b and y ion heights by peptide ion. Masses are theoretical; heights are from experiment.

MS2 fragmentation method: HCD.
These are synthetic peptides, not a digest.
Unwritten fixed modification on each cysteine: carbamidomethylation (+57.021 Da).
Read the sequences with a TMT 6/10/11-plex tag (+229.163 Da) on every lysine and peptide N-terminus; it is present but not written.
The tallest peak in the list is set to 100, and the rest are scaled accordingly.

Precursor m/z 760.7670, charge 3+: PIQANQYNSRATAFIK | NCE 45
327.223	7	b1
376.276	100	y1
440.307	55	b2
489.360	33	y2
561.845	2	y8++
568.366	63	b3
636.428	26	y3
639.403	32	b4
700.398	2	y10++
701.375	2	b10++
707.465	15	y4
753.446	32	b5
764.428	5	y11++
787.418	4	b12++
808.513	13	y5
879.550	13	y6
881.504	26	b6
896.471	2	b14++
977.539	2	y15++
1044.568	8	b7
1122.683	2	y8
1158.610	4	b8
1245.642	7	b9
1641.891	2	y12

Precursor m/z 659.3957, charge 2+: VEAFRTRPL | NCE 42
229.155	100	y2
329.239	49	b1
385.256	15	y3
416.748	21	b5++
430.759	43	y7++
458.281	88	b2
486.303	36	y4
529.318	58	b3
545.322	81	b7++
676.387	46	b4
860.510	24	y7
933.536	21	b6
989.553	18	y8

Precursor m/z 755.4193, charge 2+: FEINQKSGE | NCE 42
377.239	47	b1
506.281	100	b2
609.866	9	b6++
619.365	29	b3
649.372	25	y4
653.382	8	b7++
733.408	34	b4
777.430	15	y5
861.467	27	b5
891.473	28	y6
1004.557	10	y7
1133.600	10	y8

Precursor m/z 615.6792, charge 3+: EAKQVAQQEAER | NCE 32
175.119	67	y1
359.213	15	b1
375.199	31	y3
394.258	18	b3++
430.250	6	b2
458.287	44	b4++
504.241	5	y4
507.821	70	b5++
543.340	48	b6++
607.369	62	b7++
632.300	12	y5
671.398	41	b8++
708.394	21	y10++
735.919	91	b9++
743.912	49	y11++
760.358	24	y6
771.438	45	b10++
831.396	52	y7
835.959	100	b11++
930.464	15	y8
1058.522	12	y9

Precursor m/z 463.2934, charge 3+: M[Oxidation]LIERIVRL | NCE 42
132.102	12	y1
288.203	17	y2
328.732	41	y5++
377.206	57	b1
387.271	100	y3
393.253	25	y6++
444.762	11	b5++
449.795	67	y7++
490.290	30	b2
500.355	64	y4
506.337	38	y8++
603.374	5	b3
785.499	5	y6

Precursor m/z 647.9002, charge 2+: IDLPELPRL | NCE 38
288.203	1	y2
343.254	20	b1
385.256	26	y3
458.281	100	b2
498.340	42	y4
571.365	40	b3
582.353	15	b8++
627.382	2	y5
668.418	4	b4
724.435	39	y6
797.461	53	b5
837.519	57	y7
910.545	24	b6
952.546	17	y8

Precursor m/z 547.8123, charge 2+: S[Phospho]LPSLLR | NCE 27
175.119	100	y1
288.203	15	y2
397.169	74	b1
401.287	8	y3
510.253	22	b2
585.372	80	y5
698.456	52	y6
807.422	16	b5
920.506	31	b6

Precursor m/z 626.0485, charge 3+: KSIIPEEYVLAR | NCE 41
175.119	47	y1
246.156	5	y2
294.218	14	b1++
337.734	80	b2++
359.240	8	y3
394.276	95	b3++
450.818	49	b4++
458.309	7	y4
488.759	3	y8++
499.344	3	b5++
563.865	17	b6++
587.428	7	b1
621.372	24	y5
628.387	48	b7++
674.460	15	b2
709.918	20	b8++
750.414	27	y6
787.544	18	b3
879.457	20	y7
900.628	15	b4
976.510	100	y8
1089.594	15	y9
1202.678	5	y10
1255.766	5	b7
1289.710	13	y11

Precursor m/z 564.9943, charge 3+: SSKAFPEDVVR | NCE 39
175.119	60	y1
274.187	4	y2
317.202	7	b1
357.693	3	y6++
373.256	58	y3
381.250	9	b3++
404.234	3	b2
416.768	22	b4++
488.283	13	y4
490.302	47	b5++
538.829	1	b6++
603.350	13	b7++
617.325	2	y5
645.374	2	y9++
660.864	100	b8++
688.890	5	y10++
710.398	13	b9++
714.378	17	y6
759.932	7	b10++
832.529	1	b4
861.446	4	y7
932.484	4	y8
979.598	1	b5

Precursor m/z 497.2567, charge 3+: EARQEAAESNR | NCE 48
175.119	100	y1
289.162	12	y2
293.679	20	b3++
359.213	60	b1
376.194	65	y3
422.230	47	b5++
430.250	48	b2
457.748	27	b6++
493.267	22	b7++
505.237	23	y4
557.788	38	b8++
566.279	21	y10++
576.274	44	y5
586.351	22	b3
647.311	40	y6
776.353	22	y7

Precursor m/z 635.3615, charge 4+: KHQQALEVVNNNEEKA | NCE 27
351.219	2	b5+++
388.913	2	b6+++
410.224	2	y5++
431.927	21	b7+++
447.313	34	y2
464.950	20	b8+++
467.246	1	y6++
490.806	2	b4++
497.973	5	b9+++
524.267	3	y7++
526.324	5	b5++
535.987	7	b10+++
574.002	14	b11+++
576.355	39	y3
582.866	10	b6++
612.016	11	b12+++
647.388	64	b7++
655.030	18	b13+++
696.922	100	b8++
705.398	20	y4
746.456	66	b9++
803.477	31	b10++
819.441	8	y5
860.499	12	b11++
917.520	3	b12++
933.484	3	y6
1047.527	3	y7